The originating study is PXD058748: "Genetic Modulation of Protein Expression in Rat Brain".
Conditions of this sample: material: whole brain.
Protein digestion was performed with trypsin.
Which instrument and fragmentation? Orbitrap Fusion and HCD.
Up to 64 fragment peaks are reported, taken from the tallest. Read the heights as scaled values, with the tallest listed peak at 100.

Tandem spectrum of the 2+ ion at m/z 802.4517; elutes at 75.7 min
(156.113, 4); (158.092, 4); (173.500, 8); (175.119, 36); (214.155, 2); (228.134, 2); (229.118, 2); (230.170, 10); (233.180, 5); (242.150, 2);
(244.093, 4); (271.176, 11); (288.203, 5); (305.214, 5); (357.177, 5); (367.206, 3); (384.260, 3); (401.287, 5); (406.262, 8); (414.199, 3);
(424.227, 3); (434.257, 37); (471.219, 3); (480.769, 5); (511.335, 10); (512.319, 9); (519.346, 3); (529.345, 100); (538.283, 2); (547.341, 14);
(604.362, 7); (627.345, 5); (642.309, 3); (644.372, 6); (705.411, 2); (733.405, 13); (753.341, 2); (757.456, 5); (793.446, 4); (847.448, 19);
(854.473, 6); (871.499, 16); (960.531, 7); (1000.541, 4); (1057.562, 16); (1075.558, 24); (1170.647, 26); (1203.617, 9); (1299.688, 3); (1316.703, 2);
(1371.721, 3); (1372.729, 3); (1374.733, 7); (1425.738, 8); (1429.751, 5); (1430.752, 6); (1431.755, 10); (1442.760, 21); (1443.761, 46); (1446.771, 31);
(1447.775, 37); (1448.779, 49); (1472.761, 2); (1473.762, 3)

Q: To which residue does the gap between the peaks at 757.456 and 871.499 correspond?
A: Peak-to-peak difference 114.043; matches asparagine (N), residue mass 114.043.

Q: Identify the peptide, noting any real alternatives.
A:
- [TMTpro]-ELGENLDQILR (confidence 99%)

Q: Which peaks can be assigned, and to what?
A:
y4+	529.345
b1+	434.257
y1+	175.119
y10+	1170.647
b7+	1075.558
b5+	847.448
y9+	1057.562
y7+	871.499
b2+	547.341
b4+	733.405
y2-NH3+	271.176
y4-H2O+	511.335
b8+	1203.617
y4-NH3+	512.319
a1+	406.262
b6+	960.531
b3+	604.362
y5+	644.372
y7-NH3+	854.473
y2+	288.203
whole tag	305.214
y6+	757.456
y3+	401.287
internal ENL	357.177
y5-NH3+	627.345
p-H2O++	793.446
y1-NH3+	158.092
internal EN	244.093
y8+	1000.541
internal NLDQ	471.219
y3-NH3+	384.260
internal LGEN	414.199
a2+	519.346
internal QI-CO	214.155
a4+	705.411
b9+	1316.703
internal NL	228.134
internal LD	229.118
internal QI	242.150